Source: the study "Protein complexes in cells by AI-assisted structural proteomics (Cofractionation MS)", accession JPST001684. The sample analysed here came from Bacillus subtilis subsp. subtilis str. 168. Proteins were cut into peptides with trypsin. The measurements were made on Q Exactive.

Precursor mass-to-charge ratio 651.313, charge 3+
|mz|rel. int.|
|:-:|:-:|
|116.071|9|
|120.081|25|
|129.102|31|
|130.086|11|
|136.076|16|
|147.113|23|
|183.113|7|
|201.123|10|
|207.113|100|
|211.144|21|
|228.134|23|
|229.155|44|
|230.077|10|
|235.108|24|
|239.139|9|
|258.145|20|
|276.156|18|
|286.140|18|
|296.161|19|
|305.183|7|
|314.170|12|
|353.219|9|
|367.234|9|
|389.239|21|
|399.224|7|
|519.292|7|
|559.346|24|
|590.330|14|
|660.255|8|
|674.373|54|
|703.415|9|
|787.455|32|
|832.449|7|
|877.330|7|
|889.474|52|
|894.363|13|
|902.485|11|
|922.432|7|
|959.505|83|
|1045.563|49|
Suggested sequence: SFNDTTGNGVGDLN(deam)GIIEK (confidence 99%)
Mods: deamidation on N14 | Elemental formula: C82H130N22O33 | Theoretical neutral mass: 1950.9171 Da | Bond coverage: 10 of 18 | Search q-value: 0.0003 | Source protein: Trehalose-6-phosphate hydrolase (treA, P39795) | Organism: Bacillus subtilis
Ions assigned: 120.08 = Imm-F, 129.10 = y1-H2O, 130.09 = y1-NH3, 147.11 = y1, 207.11 = a2, 230.08 = int ND, 235.11 = b2, 258.15 = y2-H2O, 276.16 = y2, 286.14 = int GDL, 389.24 = y3, 399.22 = int LN(deam)GI, 559.35 = y5, 674.37 = y6, 787.46 = y7, 877.33 = b9-NH3, 894.36 = b9, 902.49 = y8, 959.51 = y9